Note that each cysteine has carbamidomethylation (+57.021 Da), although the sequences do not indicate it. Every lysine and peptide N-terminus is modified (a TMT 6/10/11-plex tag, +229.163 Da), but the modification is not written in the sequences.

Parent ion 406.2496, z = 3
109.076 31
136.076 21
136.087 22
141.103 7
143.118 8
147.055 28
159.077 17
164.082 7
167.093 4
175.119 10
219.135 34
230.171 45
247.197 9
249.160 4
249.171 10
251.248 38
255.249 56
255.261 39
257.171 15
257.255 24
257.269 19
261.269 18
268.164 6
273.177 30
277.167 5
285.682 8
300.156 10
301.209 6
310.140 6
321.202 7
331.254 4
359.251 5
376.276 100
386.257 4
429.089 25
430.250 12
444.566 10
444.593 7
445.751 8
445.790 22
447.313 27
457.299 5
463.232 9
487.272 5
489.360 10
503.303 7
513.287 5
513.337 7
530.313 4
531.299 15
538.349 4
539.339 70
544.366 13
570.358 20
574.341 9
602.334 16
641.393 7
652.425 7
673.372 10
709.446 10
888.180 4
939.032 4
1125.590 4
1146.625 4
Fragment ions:
376.276,y1 +K
447.313,y2 +A
544.366,y3 +P
301.209,b1 +A
430.250,b2 +E
531.299,b3 +T
602.334,b4 +A
673.372,b5 +A
359.251,y1-NH3
513.287,b3-H2O
503.303,a3
574.341,a4
230.171,cleaved tag
Peptide: AETAAPAK
Posterior probability: 0.99
Close rivals: n/a
Modifications: only the fixed ones; Calculated monoisotopic mass: 1215.7229 Da; Cleavages seen: 7 of 7; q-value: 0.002; Protein: H1.0 linker histone (A0A3Q2C803); Observed mass: 1215.727 Da; Residues whose order the peaks leave open: none

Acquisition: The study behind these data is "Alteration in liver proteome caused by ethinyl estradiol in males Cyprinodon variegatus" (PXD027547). The biological material was derived from Cyprinodon variegatus. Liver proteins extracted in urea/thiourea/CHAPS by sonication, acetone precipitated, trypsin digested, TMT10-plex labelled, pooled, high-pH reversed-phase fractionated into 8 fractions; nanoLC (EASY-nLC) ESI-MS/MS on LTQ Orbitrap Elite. Conditions of this sample: run type: fraction series; material: liver; sex: male; TMT mix: 5 ethinyl estradiol 100 ng/L pools and 5 solvent control (DMSO) pools; time: 7 days exposure. Digestion of the proteins employed trypsin. The measurements were made on LTQ Orbitrap Elite.